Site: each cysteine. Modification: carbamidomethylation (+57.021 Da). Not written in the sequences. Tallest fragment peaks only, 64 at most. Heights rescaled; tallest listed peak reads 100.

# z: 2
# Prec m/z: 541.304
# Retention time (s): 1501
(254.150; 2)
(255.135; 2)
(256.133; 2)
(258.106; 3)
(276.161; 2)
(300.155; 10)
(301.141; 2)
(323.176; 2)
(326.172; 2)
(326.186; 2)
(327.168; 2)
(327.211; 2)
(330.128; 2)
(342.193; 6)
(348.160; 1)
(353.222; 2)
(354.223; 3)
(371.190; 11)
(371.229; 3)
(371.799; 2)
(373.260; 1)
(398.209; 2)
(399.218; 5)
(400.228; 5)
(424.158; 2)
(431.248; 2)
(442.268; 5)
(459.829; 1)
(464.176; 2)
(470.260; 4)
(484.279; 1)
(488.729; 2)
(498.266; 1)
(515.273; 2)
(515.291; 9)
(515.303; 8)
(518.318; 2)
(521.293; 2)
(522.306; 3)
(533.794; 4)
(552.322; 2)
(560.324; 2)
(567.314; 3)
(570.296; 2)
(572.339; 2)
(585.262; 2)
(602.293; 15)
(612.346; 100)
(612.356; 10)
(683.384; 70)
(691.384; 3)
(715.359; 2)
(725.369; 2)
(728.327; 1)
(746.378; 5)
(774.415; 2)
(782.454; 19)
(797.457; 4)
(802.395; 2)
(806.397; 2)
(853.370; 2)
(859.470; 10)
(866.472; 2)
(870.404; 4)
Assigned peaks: 515.291 [y5], 612.346 [y6], 683.384 [y7], 342.193 [y7++], 782.454 [y8], 300.155 [b3], 399.218 [b4], 470.260 [b5], 567.314 [b6], 400.228 [y4-H2O], 498.266 [y5-NH3], 371.229 [a4], 442.268 [a5]
Matches: {"ADLVAPPVSGR": 0.75, "another sequence or form": 0.25}

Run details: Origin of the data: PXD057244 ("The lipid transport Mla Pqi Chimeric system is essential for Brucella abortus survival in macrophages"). The biological source of the sample is Brucella abortus. Sample details: material: cell lysate; extract: Strep-tag affinity pull-down of MpcA (MagStrep XT beads). The protease used was trypsin. Measured on timsTOF Pro.